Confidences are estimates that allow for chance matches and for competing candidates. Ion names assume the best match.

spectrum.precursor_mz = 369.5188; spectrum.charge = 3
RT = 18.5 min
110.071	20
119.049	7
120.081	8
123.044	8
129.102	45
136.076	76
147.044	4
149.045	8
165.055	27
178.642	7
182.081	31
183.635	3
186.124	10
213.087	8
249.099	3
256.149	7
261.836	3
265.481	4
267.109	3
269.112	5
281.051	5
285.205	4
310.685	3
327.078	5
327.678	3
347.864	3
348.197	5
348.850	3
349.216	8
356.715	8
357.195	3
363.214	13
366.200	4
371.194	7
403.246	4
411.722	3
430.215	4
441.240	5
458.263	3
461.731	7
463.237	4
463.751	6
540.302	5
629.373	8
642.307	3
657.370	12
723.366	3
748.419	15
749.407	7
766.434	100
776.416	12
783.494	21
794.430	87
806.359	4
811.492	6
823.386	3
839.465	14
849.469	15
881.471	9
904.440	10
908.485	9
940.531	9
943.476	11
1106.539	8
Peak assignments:
- 182.081: y1
- 285.205: b2
- 657.370: b6
- 794.430: b7
- 463.237: b8(2+)
- 183.635: b3-18(2+)
- 776.416: b7-18
- 629.373: a6
- 766.434: a7
- 1106.539: precursor
- 110.071: imm. H
- 136.076: imm. Y
Leading candidate: RKVGSEHMY
Estimated confidence: 0.95
Alternative assignments: n/a
Elemental formula: C47H75N15O14S
Calculated monoisotopic mass: 1105.5339 Da
Precursor mass error: +0.6 ppm
Bonds covered: 4 of 8
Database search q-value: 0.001
From protein: Sushi domain-containing protein 1 (SUSD1, Q6UWL2)
Species: Homo sapiens
Measured neutral mass: 1105.535 Da
Residues whose order the peaks leave open: R1-K2, V3-E6

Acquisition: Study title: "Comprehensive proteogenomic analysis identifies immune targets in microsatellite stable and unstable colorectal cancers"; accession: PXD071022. Biological source: Homo sapiens. Conditions of this sample: material: primary tumor tissue (colon); clinical group: colorectal adenocarcinoma; extract: HLA class I peptides (W6/32 immunoprecipitation). Undigested sample; no protease applied. Data acquired on Orbitrap Ascend.